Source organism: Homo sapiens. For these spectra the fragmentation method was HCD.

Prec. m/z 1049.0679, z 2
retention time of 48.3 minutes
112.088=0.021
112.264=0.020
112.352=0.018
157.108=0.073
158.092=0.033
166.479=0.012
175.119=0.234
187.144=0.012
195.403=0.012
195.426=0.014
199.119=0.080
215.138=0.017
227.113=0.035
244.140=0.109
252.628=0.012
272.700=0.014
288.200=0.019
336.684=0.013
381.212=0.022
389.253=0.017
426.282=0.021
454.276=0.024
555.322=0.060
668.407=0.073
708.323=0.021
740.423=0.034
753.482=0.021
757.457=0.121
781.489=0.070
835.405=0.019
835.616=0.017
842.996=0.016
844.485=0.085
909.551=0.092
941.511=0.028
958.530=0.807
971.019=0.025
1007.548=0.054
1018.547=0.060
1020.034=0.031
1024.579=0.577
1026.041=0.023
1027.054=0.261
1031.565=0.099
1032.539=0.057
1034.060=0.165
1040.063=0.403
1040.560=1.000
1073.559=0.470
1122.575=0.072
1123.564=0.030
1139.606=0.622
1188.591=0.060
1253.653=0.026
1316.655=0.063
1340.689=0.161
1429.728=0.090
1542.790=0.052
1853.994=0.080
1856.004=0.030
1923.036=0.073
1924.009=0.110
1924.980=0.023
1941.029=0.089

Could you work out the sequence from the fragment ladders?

A neutral mass of 2096.121 Da follows from the precursor at m/z 1049.0679 with charge 2+.

Take water plus a proton (19.018) as the start and read the y series from the C-terminus:
y1 175.119: +156.101 = R
y2 288.200: +113.081 = L/I
y3 389.253: +101.053 = T
y ion 757.457: +368.204 = a gap of unknown composition
y ion 844.485: +87.028 = S
y ion 958.530: +114.045 = N
y ion 1073.559: +115.029 = D
y ion 1188.591: +115.032 = D
y ion 1316.655: +128.064 = Q
y ion 1429.728: +113.073 = L/I
y ion 1853.994: +424.266 = a gap of unknown composition
y ion 1941.029: +87.035 = S
Last y ion to whole peptide (MH+): 156.10 = R

b series, N-terminal end first, starting from the mass of a proton (1.007):
b2 244.140: +243.133 = a gap that may be D + K, or R + S (this step gives no order)
b4 454.276: +210.136 = a gap that may be L/I + P (this step gives no order)
b5 555.322: +101.046 = T
b6 668.407: +113.085 = L/I
b7 781.489: +113.082 = L/I
b8 909.551: +128.062 = Q
b9 1024.579: +115.028 = D
b10 1139.606: +115.027 = D
b11 1253.653: +114.047 = N
b12 1340.689: +87.036 = S
b ion 1923.036: +582.347 = a gap of unknown composition
Delta (MH+ - H2O - last b): 156.08 = R

What the steps support is RS[gap 210.136]TLLQDDNS[gap 368.204]TLR; they leave the rest open. Each L may be isoleucine.

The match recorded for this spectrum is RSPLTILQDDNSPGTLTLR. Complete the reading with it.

Gap 210.136 -> PL (210.137)
Gap 368.204 -> PGTL (368.206)
Whole peptide: calculated 2096.123 Da, measured 2096.121.

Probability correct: 99%
Marked peaks: 1040.560 prec-17^2, 958.530 y9, 1139.606 b10, 1024.579 b9, 1073.559 y10, 1040.063 prec-18^2, 175.119 y1, 1340.689 b12, 757.457 y7, 1924.009 y18-17, 244.140 b2, 909.551 b8, 1429.728 y13, 1941.029 y18, 844.485 y8, 1853.994 y17, 157.108 y1-18, 1923.036 b18, 668.407 b6, 1122.575 b10-17, 781.489 b7, 1316.655 y12, 1188.591 y11, 555.322 b5, 1007.548 b9-17, 1542.790 y14, 227.113 b2-17, 740.423 y7-17, 158.092 y1-17, 941.511 y9-17, 1253.653 b11, 971.019 y18^2, 454.276 b4, 426.282 a4, 112.088 imm. R-17, 288.200 y2, 215.138 int(LT), 389.253 y3, 187.144 int(LT-28)